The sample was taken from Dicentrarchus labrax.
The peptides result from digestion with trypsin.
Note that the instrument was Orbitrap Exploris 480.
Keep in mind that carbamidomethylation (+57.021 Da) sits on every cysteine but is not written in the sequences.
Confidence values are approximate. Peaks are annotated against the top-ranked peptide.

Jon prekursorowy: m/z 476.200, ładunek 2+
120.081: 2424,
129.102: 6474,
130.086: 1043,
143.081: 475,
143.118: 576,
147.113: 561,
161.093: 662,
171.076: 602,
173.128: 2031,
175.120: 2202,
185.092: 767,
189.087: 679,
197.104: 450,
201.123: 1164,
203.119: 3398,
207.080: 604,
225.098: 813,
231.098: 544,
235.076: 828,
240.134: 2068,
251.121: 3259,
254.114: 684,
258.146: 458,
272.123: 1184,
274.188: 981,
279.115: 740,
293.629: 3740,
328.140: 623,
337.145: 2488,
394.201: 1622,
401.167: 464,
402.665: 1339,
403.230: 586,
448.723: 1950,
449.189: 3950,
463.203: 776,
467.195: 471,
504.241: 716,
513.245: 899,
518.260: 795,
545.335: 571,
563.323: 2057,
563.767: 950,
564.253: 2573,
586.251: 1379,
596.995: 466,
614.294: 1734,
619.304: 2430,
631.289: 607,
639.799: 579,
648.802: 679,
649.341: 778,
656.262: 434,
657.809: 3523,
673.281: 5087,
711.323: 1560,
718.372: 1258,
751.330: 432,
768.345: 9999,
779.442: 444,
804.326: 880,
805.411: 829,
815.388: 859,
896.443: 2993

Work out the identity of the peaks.
y1	175.120
y4	449.189
y4^2	225.098
y5	586.251
y5^2	293.629
y6	673.281
y6^2	337.145
y7	804.326
y7^2	402.665
b2	279.115
y6-NH3	656.262
y6-H2O^2	328.140
a2	251.121
parent-H2O^2	467.195
Imm-F	120.081

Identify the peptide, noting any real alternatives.
FMSHGGCR (98%)

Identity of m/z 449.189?
Identity of m/z 449.189: y4 - the last 4 residues (GGCR), charge 1+.